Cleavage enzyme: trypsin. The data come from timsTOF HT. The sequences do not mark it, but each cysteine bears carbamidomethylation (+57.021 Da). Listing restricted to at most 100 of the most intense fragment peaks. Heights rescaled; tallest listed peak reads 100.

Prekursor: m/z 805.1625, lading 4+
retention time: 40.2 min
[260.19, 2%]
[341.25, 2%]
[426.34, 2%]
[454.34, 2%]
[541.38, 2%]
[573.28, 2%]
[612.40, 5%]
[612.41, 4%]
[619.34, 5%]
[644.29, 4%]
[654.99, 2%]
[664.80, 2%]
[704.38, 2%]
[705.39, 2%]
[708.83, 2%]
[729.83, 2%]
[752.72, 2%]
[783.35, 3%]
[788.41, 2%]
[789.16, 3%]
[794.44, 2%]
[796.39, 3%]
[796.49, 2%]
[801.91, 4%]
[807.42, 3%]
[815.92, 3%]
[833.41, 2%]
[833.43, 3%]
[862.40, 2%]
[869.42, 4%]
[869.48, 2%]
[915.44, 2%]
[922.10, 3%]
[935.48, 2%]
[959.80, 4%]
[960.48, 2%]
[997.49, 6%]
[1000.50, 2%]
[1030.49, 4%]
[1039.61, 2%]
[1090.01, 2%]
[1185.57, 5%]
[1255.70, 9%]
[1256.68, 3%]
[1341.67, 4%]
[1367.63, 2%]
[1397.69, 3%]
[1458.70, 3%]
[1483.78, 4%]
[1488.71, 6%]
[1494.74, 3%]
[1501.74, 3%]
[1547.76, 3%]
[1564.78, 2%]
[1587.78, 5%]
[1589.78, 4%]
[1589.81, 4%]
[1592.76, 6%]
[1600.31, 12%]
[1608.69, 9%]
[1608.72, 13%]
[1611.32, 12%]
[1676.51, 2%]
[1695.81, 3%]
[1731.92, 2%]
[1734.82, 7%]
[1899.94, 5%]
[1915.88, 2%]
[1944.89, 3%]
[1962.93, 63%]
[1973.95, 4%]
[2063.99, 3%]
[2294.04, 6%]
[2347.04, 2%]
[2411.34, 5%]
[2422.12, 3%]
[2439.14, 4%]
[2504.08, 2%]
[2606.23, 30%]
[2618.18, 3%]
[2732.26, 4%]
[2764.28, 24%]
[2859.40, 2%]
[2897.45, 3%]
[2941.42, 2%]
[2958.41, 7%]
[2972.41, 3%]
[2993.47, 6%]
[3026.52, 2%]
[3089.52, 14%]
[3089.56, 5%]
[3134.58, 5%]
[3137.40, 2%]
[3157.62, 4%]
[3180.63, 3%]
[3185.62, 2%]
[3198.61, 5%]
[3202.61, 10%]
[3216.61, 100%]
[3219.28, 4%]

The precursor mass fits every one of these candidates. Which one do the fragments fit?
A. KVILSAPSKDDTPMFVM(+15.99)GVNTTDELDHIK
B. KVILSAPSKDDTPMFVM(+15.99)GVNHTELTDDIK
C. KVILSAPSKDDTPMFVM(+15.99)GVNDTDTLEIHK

B

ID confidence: 0.99
Matched peaks: y2 = 260.19, y6 = 704.38, y7 = 833.43, y10 = 1185.57, y12 = 1341.67, y13 = 1488.71, y14 = 1587.78, y15 = 1734.82, y17 = 1962.93, y18 = 2063.99, y19 2+ = 1090.01, y20 = 2294.04, y21 = 2422.12, y23 = 2606.23, y23 3+ = 869.42, y25 = 2764.28, y25 3+ = 922.10, y26 3+ = 959.80, y27 3+ = 997.49, y28 = 3089.52, b3 = 341.25, b4 = 454.34, b5 = 541.38, b6 = 612.41, b8 = 796.49, b10 = 1039.61, b12 = 1255.70, b14 = 1483.78, b15 2+ = 815.92, b27 = 2958.41, y5-H2O = 573.28, y17-H2O = 1944.89, y26-H2O = 2859.40, y27-H2O = 2972.41, b12-H2O 2+ = 619.34, b15-NH3 2+ = 807.42, b27-NH3 = 2941.42, a4 = 426.34, prec-CH4SO 4+ = 789.16, int(PSKDDT) = 644.29